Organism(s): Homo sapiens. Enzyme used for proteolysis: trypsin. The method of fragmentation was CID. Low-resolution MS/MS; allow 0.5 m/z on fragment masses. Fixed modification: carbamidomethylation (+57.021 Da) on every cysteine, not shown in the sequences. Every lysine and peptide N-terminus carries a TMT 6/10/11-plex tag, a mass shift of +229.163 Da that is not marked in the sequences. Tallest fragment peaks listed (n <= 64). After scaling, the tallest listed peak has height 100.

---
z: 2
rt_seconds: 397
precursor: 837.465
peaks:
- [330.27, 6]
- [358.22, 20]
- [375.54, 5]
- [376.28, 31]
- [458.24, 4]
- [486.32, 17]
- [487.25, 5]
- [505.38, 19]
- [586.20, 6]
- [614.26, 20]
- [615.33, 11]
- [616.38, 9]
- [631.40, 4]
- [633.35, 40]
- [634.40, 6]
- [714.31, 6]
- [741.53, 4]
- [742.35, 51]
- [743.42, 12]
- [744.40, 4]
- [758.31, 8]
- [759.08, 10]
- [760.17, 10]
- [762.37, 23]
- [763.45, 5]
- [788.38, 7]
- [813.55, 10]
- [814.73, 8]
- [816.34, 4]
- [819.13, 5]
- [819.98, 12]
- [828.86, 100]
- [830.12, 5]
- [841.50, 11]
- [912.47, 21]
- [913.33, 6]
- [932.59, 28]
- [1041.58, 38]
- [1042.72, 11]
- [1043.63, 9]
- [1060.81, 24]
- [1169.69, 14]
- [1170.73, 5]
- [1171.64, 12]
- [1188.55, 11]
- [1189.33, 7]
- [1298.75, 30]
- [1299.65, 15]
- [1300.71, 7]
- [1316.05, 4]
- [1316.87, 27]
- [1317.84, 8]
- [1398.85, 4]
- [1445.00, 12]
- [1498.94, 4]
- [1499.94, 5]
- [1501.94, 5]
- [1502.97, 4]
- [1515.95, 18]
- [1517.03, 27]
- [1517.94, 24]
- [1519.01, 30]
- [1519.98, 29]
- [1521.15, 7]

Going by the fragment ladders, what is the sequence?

The precursor ion at m/z 837.465 carries charge 2+, so its neutral mass is 1672.915 Da.

Take water plus a proton (19.018) as the start and read the y series from the C-terminus:
y1 376.28: +357.26 = K(+229.16)
y2 505.38: +129.10 = E
y3 633.35: +127.97 = Q
y4 762.37: +129.02 = E
y6 932.59: +170.22 = possibly A + V, or G + L/I
y7 1060.81: +128.22 = Q
y8 1188.55: +127.74 = Q
y9 1316.87: +128.32 = Q
Interval from the last y ion to the full peptide (MH+): 357.05 = Q with the terminal +229.16

Beginning at a proton (1.007), read the b ions from the N-terminus:
b1 358.22: +357.21 = Q with the terminal +229.16
b2 486.32: +128.10 = Q
b3 614.26: +127.94 = Q
b4 742.35: +128.09 = Q
b5 841.50: +99.15 = V
b6 912.47: +70.97 = A
b7 1041.58: +129.11 = E
b8 1169.69: +128.11 = Q
b9 1298.75: +129.06 = E
MH+ less water exceeds the last b ion by 357.16, corresponding to K(+229.16)

QQQQVAEQEK, calculated mass 1672.915 Da, is the peptide that was matched.

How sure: 99%
Marked peaks:
ion	m/z
y1	376.28
y2	505.38
y3	633.35
y4	762.37
y6	932.59
y7	1060.81
y8	1188.55
y9	1316.87
b1	358.22
b2	486.32
b3	614.26
b4	742.35
b5	841.50
b6	912.47
b7	1041.58
b8	1169.69
b9	1298.75
y5-NH3	816.34
y8-NH3	1171.64
a1	330.27
a2	458.24
a4	714.31
a5	813.55
precursor-H2O++	828.86
y3 M+1	634.40
b4 M+1	743.42
y4 M+1	763.45
b6 M+1	913.33
b7 M+1	1042.72
b9 M+1	1299.65
y9 M+1	1317.84